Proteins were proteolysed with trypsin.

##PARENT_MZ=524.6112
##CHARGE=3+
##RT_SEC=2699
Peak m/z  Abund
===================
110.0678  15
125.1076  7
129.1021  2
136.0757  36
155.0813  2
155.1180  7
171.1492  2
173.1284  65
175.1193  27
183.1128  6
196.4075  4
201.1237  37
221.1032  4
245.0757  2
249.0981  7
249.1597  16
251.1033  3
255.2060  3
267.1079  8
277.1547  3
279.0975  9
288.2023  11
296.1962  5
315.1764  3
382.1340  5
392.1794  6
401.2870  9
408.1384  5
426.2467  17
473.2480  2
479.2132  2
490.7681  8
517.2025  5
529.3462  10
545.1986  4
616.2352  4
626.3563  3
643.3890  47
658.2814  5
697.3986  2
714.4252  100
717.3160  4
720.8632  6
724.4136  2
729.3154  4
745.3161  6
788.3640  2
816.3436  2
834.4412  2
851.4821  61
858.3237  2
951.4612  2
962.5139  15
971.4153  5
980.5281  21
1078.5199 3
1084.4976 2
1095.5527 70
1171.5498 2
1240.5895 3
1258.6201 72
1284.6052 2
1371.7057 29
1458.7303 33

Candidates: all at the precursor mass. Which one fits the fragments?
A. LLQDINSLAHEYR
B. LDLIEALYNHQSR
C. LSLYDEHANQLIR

Option: C; peptide: LSLYDEHANQLIR.

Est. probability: 99%
Peak assignments: Y immonium 136.0757 | a2 173.1284 | y1 175.1193 | b2-H2O 183.1128 | b2 201.1237 | int DE 245.0757 | int EH-H2O 249.0981 | int LY-CO 249.1597 | int YD-CO 251.1033 | int EH 267.1079 | int LY 277.1547 | int YD 279.0975 | y2 288.2023 | b3-H2O 296.1962 | int DEH 382.1340 | int LYD 392.1794 | y3 401.2870 | int YDE 408.1384 | y7++ 426.2467 | int SLYD 479.2132 | y8++ 490.7681 | y4 529.3462 | int YDEH 545.1986 | y5-NH3 626.3563 | y5 643.3890 | y6-NH3 697.3986 | y6 714.4252 | y12-H2O++ 720.8632 | y7 851.4821 | y8-H2O 962.5139 | y8 980.5281 | y9-NH3 1078.5199 | y9 1095.5527 | b10 1171.5498 | y10 1258.6201 | y11 1371.7057 | y12 1458.7303